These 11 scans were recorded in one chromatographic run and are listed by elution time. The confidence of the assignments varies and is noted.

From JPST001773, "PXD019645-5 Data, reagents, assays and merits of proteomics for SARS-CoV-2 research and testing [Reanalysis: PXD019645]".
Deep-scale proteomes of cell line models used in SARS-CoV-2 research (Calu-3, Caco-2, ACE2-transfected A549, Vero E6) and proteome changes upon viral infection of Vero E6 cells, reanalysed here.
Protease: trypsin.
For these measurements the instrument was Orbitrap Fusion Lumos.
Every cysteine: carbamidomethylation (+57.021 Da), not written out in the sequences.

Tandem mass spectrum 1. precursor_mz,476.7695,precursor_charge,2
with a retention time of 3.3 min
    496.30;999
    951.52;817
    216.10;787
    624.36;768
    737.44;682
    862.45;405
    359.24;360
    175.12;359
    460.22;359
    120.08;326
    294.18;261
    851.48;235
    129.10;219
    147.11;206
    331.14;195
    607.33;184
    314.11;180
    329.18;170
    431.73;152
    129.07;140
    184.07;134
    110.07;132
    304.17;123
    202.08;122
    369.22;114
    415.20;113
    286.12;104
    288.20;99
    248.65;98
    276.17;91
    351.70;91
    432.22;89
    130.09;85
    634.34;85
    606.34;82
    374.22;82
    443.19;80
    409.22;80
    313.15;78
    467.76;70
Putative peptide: TNLQHAIR, 99%
Modifications: none
Interpreted peaks: imm H (110.07), y1+ (175.12), b2+ (216.10), y4++ (248.65), y2+ (288.20), y5-NH3++ (304.17), b3+ (329.18), y3+ (359.24), y6++ (369.22), p-H2O++ (467.76), y4+ (496.30), y5-NH3+ (607.33), y5+ (624.36), y6+ (737.44), y7+ (851.48)

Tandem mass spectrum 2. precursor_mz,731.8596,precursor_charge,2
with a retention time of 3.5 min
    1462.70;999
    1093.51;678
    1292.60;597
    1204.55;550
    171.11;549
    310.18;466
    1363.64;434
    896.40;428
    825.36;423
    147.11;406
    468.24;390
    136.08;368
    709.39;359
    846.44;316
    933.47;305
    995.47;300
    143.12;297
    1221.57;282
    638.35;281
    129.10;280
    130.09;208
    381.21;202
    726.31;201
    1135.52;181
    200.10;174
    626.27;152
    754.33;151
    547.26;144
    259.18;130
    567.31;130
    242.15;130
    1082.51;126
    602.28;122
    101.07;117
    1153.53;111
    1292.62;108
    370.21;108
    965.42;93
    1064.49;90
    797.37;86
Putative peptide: VAAQCSHAAVSAYK, 99%
Modifications: only the fixed ones
Interpreted peaks: imm Q (101.07), y1-H2O+ (129.10), y1-NH3+ (130.09), imm Y (136.08), a2+ (143.12), y1+ (147.11), b2+ (171.11), int AQ (200.10), b3+ (242.15), y2+ (310.18), b4+ (370.21), y3+ (381.21), y4+ (468.24), y10++ (547.26), y5+ (567.31), y11-H2O++ (602.28), y6+ (638.35), y7+ (709.39), b7+ (754.33), a8+ (797.37), b8+ (825.36), y8+ (846.44), b9+ (896.40), y9+ (933.47), b10+ (995.47), b11-H2O+ (1064.49), b11+ (1082.51), y10+ (1093.51), b12-H2O+ (1135.52), b12+ (1153.53), y11-NH3+ (1204.55), y11+ (1221.57), y12+ (1292.60), y13+ (1363.64), p+ (1462.70)

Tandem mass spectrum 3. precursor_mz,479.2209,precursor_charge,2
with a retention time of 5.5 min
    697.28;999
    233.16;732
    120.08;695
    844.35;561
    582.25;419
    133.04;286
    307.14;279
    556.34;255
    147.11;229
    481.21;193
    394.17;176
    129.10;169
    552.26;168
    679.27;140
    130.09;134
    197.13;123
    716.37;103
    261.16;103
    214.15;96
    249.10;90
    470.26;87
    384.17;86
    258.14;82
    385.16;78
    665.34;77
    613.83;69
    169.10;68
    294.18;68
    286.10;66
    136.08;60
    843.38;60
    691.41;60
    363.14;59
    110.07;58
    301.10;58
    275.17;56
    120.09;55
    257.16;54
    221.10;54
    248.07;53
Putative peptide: LFDTSSCK, 99%
Modifications: only the fixed ones
Interpreted peaks: imm F (120.08), y1-H2O+ (129.10), y1-NH3+ (130.09), imm C(cam) (133.04), y1+ (147.11), a2+ (233.16), int SC (248.07), b2+ (261.16), y2+ (307.14), y3+ (394.17), y4+ (481.21), y5+ (582.25), y6-H2O+ (679.27), y6+ (697.28), y7+ (844.35)

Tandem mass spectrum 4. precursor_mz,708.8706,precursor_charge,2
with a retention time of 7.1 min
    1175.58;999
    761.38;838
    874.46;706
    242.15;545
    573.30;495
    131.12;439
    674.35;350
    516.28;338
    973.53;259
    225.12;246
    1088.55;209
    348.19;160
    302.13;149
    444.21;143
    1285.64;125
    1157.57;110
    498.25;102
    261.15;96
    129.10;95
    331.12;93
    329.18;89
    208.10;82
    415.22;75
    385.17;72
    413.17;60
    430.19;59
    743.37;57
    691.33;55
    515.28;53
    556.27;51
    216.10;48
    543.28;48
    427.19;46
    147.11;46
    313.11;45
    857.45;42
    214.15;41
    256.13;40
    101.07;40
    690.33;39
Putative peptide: LQSDVLSTGPASNK, 99%
Modifications: none
Interpreted peaks: imm Q (101.07), y1-H2O+ (129.10), y1+ (147.11), a2+ (214.15), int QS (216.10), b2-NH3+ (225.12), b2+ (242.15), int TGP (256.13), y2+ (261.15), int SDV (302.13), int QSD-H2O (313.11), b3+ (329.18), int QSD (331.12), y3+ (348.19), int SDVL (415.22), b4-NH3+ (427.19), int QSDV (430.19), b4+ (444.21), a5+ (515.28), y5+ (516.28), b5+ (543.28), y6-NH3+ (556.27), y6+ (573.30), y7+ (674.35), y8-H2O+ (743.37), y8+ (761.38), y9+ (874.46), y10+ (973.53), y11+ (1088.55), y12-H2O+ (1157.57), y12+ (1175.58), y13-H2O+ (1285.64)

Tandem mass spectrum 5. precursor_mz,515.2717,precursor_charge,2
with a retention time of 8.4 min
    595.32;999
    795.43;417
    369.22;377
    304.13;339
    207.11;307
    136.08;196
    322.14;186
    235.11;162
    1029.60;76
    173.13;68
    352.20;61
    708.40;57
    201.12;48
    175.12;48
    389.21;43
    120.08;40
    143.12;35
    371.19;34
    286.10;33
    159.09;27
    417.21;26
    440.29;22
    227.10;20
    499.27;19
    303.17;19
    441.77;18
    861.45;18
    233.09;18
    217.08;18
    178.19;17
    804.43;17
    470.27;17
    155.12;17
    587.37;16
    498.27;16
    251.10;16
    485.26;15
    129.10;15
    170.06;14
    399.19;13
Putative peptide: AYSLPEPPR, 99%
Modifications: none
Interpreted peaks: imm Y (136.08), int SL-CO (173.13), y1+ (175.12), int SL (201.12), a2+ (207.11), int PE (227.10), int YS-H2O (233.09), b2+ (235.11), int YS (251.10), b3-H2O+ (304.13), b3+ (322.14), y3-NH3+ (352.20), y3+ (369.22), y7-H2O++ (389.21), y4+ (498.27), y5+ (595.32), y6+ (708.40), y7+ (795.43)

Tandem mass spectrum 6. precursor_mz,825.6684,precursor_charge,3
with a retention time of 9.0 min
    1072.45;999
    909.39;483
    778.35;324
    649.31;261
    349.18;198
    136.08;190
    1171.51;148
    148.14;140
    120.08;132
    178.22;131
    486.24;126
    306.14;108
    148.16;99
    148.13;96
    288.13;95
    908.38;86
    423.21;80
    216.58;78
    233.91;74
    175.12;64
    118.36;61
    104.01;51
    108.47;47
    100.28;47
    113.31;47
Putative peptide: FGTMSSM[Oxidation]SGADDTVYMEYHSSR, 60% or FGTM[Oxidation]SSMSGADDTVYMEYHSSR, 30%
Interpreted peaks, assuming the first: imm F (120.08), imm Y (136.08), y1+ (175.12), b3-H2O+ (288.13), b3+ (306.14), y3+ (349.18), y4+ (486.24), y5+ (649.31), y6+ (778.35), y7+ (909.39), y8+ (1072.45), y9+ (1171.51)

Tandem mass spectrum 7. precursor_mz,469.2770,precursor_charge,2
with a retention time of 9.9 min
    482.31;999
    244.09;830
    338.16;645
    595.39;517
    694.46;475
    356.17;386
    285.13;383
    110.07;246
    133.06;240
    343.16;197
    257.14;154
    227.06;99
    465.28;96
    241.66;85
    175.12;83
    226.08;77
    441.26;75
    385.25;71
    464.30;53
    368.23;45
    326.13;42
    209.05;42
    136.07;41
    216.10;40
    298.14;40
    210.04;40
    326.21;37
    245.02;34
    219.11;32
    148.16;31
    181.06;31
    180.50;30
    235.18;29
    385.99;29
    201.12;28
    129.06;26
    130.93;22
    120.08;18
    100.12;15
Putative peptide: DQVLPPLR, 99%
Modifications: none
Interpreted peaks: y1+ (175.12), a2+ (216.10), b2-H2O+ (226.08), b2-NH3+ (227.06), y4++ (241.66), b2+ (244.09), b3-NH3+ (326.13), b3+ (343.16), y3-NH3+ (368.23), y3+ (385.25), y4-H2O+ (464.30), y4-NH3+ (465.28), y4+ (482.31), y5+ (595.39), y6+ (694.46)

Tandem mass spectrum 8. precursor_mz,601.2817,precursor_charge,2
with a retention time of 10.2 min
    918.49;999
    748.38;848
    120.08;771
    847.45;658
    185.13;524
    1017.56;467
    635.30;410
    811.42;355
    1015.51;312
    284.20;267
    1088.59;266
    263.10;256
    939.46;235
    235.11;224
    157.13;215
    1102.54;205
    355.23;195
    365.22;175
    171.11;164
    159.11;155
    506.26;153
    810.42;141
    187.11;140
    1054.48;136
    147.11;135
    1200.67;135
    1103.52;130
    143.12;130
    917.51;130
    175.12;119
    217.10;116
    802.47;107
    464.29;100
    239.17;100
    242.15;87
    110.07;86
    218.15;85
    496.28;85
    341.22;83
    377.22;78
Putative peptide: FDESMQVFAK, 99%
Modifications: none
Interpreted peaks: imm F (120.08), y1+ (147.11), y2+ (218.15), a2+ (235.11), b2+ (263.10), y3+ (365.22), y4+ (464.29), y7+ (810.42), y8+ (939.46), y9+ (1054.48)
Likely interfering peptide: IAVAVLEETTR [z=2] - y1+ (175.12), b2+ (185.13), b3+ (284.20), b4+ (355.23), y3+ (377.22), y4+ (506.26), y5+ (635.30), y6+ (748.38), y7+ (847.45), y8+ (918.49), y9+ (1017.56), y10+ (1088.59)

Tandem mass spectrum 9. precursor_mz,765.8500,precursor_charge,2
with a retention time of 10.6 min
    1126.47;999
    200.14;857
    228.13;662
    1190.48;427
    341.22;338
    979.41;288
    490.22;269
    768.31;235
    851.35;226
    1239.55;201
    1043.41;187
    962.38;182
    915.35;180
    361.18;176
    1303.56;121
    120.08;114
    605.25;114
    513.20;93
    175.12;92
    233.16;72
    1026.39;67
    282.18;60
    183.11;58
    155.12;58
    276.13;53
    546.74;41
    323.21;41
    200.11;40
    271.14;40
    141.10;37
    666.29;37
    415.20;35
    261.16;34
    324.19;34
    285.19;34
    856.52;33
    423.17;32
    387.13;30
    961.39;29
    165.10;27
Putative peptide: NLIFQM[Oxidation]YDEGER, 99%
Modifications: oxidation on M6
Interpreted peaks: imm F (120.08), y1+ (175.12), a2+ (200.14), b2+ (228.13), int IF-CO (233.16), int IF (261.16), int FQ (276.13), b3-H2O+ (323.21), b3-NH3+ (324.19), b3+ (341.22), y3+ (361.18), int FQM[Oxidation] (423.17), y4+ (490.22), y8-H2O++ (513.20), y5+ (605.25), y6+ (768.31), y7-CH4SO+ (851.35), y7+ (915.35), y8-CH4SO+ (979.41), y8-NH3+ (1026.39), y8+ (1043.41), y9-CH4SO+ (1126.47), y9+ (1190.48), y10+ (1303.56)

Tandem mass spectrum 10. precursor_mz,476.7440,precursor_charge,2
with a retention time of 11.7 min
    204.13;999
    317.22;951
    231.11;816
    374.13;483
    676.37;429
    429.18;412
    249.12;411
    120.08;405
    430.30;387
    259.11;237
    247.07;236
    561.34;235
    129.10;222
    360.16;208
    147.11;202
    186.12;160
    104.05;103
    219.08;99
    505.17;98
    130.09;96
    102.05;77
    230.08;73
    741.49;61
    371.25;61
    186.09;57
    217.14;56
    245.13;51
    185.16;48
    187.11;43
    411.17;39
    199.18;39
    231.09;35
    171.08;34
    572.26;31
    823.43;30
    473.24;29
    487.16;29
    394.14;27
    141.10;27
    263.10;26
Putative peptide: EFDMILGK, 99%
Modifications: none
Interpreted peaks: a1+ (102.05), imm M (104.05), imm F (120.08), y1-H2O+ (129.10), y1-NH3+ (130.09), y1+ (147.11), y2-H2O+ (186.12), y2-NH3+ (187.11), y2+ (204.13), int MI-CO (217.14), int DM-CO (219.08), int MI (245.13), int DM (247.07), a2+ (249.12), b2-H2O+ (259.11), int FD (263.10), y3+ (317.22), int DMI (360.16), b3-H2O+ (374.13), int FDM (394.14), y4+ (430.30), int DMIL (473.24), b4-H2O+ (505.17), y5+ (561.34), y6+ (676.37), y7+ (823.43)

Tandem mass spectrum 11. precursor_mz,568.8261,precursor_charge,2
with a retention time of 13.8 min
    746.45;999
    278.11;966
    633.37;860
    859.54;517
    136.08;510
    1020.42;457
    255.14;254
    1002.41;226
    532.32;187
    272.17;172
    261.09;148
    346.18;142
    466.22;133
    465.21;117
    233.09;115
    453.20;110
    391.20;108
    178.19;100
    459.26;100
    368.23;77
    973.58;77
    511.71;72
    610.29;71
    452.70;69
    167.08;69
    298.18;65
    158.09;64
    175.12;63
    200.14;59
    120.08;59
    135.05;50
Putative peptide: YNIITFLPR, 99%
Modifications: none
Interpreted peaks: imm F (120.08), imm Y (136.08), y1-NH3+ (158.09), y1+ (175.12), y2-NH3+ (255.14), b2-NH3+ (261.09), y2+ (272.17), b2+ (278.11), b3+ (391.20), int TFLP (459.26), y4+ (532.32), y5+ (633.37), y6+ (746.45), y7+ (859.54), y8+ (973.58)